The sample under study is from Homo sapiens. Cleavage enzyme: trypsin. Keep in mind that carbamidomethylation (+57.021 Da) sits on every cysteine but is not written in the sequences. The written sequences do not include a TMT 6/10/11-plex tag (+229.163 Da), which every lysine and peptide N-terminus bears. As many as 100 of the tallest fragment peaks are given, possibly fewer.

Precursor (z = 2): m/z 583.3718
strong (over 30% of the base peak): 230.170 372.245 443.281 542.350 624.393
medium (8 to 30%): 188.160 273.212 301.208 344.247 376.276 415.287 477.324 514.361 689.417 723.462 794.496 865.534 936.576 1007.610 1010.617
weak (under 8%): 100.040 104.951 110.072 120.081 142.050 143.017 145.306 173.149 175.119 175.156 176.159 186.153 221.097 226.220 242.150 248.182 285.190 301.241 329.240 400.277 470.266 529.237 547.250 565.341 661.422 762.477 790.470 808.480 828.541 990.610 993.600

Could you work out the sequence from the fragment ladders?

The precursor ion (m/z 583.3718, charge 2+) has a neutral mass of 1164.729 Da.

Starting from water plus a proton (19.018), the y series reads from the C-terminus:
y1 376.276: +357.258 = K(+229.16)
y2 477.324: +101.048 = T
y3 624.393: +147.069 = F
y4 723.462: +99.069 = V
y5 794.496: +71.034 = A
y6 865.534: +71.038 = A
The whole peptide (MH+) lies 300.20 above the last y ion, matching A with the terminal +229.16

Stepping through the b ions from the N-terminus, beginning from a proton (1.007):
b1 301.208: +300.201 = A with the terminal +229.16
b2 372.245: +71.037 = A
b3 443.281: +71.036 = A
b4 542.350: +99.069 = V
b5 689.417: +147.067 = F
b6 790.470: +101.053 = T
Remaining mass between the last b ion and MH+ - H2O: 357.26 = K(+229.16)

Calculated mass 1164.727 Da; matched peptide AAAVFTK.

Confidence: 99%
Explained peaks: [(376.276, "y1"), (477.324, "y2"), (624.393, "y3"), (723.462, "y4"), (794.496, "y5"), (865.534, "y6"), (301.208, "b1"), (372.245, "b2"), (443.281, "b3"), (542.350, "b4"), (689.417, "b5"), (790.470, "b6"), (273.212, "a1"), (344.247, "a2"), (415.287, "a3"), (661.422, "a5"), (762.477, "a6"), (242.150, "internal AAV"), (120.081, "imm(F)"), (230.170, "tag ion")]